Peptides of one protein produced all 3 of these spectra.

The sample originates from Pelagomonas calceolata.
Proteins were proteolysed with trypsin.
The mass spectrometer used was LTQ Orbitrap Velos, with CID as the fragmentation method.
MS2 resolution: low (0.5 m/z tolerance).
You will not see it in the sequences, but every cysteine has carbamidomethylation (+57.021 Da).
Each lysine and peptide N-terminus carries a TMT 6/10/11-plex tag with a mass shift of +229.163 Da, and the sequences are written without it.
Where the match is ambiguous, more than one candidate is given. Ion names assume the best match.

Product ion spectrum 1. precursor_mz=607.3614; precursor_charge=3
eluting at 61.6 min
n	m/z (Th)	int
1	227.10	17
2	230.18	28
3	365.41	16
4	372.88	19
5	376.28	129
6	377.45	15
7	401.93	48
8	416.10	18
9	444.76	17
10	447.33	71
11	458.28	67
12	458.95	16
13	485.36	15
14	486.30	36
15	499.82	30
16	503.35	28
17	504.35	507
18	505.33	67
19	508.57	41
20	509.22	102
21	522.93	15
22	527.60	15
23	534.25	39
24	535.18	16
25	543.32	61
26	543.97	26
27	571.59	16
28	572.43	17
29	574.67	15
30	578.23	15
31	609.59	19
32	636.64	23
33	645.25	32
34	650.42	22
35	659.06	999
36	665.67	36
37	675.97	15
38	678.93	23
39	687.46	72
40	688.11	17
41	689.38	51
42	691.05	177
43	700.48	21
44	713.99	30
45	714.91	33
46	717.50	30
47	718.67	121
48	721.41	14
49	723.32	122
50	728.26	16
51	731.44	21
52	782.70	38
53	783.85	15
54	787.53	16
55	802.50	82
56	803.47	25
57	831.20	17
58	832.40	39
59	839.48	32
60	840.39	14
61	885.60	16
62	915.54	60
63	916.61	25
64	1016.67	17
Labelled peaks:
y1: 376.28
y1 isotope: 377.45
y2: 447.33
b6++: 458.28
y3-H2O: 486.30
b7-H2O++: 499.82
y3: 504.35
y3 isotope: 505.33
b7++: 509.22
b8-H2O++: 543.32
b10++: 659.06
b11++: 687.46
b4: 689.38
y5-NH3: 700.48
b12-H2O++: 713.99
y5: 717.50
b12++: 723.32
b5: 802.50
b5 isotope: 803.47
b6: 915.54
b6 isotope: 916.61
Call: NTMIILTSNVGAK
ID confidence: 99%

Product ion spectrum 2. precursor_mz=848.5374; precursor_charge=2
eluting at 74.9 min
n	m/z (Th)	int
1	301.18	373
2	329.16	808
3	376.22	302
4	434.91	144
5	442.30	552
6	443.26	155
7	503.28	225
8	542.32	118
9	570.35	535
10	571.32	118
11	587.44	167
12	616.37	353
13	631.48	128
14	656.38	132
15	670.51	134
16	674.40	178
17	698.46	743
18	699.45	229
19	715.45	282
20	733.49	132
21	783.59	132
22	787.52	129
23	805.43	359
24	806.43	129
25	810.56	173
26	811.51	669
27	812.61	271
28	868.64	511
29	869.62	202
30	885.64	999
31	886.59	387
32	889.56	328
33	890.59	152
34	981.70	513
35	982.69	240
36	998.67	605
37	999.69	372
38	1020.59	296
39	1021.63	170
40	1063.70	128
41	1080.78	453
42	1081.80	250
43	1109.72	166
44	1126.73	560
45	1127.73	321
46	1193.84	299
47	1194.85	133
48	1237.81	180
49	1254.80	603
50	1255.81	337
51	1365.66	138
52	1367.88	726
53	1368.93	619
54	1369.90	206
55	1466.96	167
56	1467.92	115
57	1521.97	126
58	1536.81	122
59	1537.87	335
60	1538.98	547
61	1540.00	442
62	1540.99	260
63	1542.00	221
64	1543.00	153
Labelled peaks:
a1: 301.18
b1: 329.16
b2: 442.30
b2 isotope: 443.26
y4: 503.28
a3: 542.32
b3: 570.35
b3 isotope: 571.32
y5: 616.37
a4: 670.51
b4: 698.46
b4 isotope: 699.45
y6: 715.45
a5: 783.59
y7-H2O: 810.56
b5: 811.51
b5 isotope: 812.61
b6: 868.64
b6 isotope: 869.62
y8: 885.64
y8 isotope: 886.59
b7: 981.70
b7 isotope: 982.69
y9: 998.67
y9 isotope: 999.69
b8-NH3: 1063.70
b8: 1080.78
b8 isotope: 1081.80
y10-NH3: 1109.72
y10: 1126.73
y10 isotope: 1127.73
b9: 1193.84
b9 isotope: 1194.85
y11-NH3: 1237.81
y11: 1254.80
y11 isotope: 1255.81
y12: 1367.88
y12 isotope: 1368.93
b12: 1521.97
Call: VLQQLGLVISQIR
ID confidence: 99%

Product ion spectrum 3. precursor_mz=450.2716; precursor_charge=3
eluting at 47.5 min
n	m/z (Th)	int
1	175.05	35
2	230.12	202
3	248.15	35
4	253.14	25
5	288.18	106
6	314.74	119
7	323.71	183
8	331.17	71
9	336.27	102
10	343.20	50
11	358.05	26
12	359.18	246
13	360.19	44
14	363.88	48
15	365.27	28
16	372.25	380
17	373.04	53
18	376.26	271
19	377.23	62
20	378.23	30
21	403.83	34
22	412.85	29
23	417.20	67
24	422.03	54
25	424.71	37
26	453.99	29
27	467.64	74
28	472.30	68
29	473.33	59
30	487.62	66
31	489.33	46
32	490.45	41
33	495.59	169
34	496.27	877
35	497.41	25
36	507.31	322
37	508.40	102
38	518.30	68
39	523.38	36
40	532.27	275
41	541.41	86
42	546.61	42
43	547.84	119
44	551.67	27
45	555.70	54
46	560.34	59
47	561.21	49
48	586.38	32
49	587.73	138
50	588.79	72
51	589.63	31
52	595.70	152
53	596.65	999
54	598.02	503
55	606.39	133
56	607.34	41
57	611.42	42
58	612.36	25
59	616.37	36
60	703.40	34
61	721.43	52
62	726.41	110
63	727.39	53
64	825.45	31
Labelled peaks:
b3++: 314.74
b1: 359.18
b1 isotope: 360.19
b4++: 372.25
y1: 376.26
y1 isotope: 377.23
b2: 472.30
y2-H2O: 489.33
y6++: 496.27
y2: 507.31
y2 isotope: 508.40
y3: 606.39
y3 isotope: 607.34
y4: 721.43
b4-NH3: 726.41
b4-NH3 isotope: 727.39
Call: ELRDVMK
ID confidence: 99%

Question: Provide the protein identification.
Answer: Clp R domain-containing protein (PCAL00307_LOCUS1198, A0A7S3ZK17).

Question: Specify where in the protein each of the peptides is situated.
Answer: VLQQLGLVISQIR (123-135), ELRDVMK (421-427), NTMIILTSNVGAK (658-670).

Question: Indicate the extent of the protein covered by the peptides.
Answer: Coverage by residue: 33 of 833 (4%).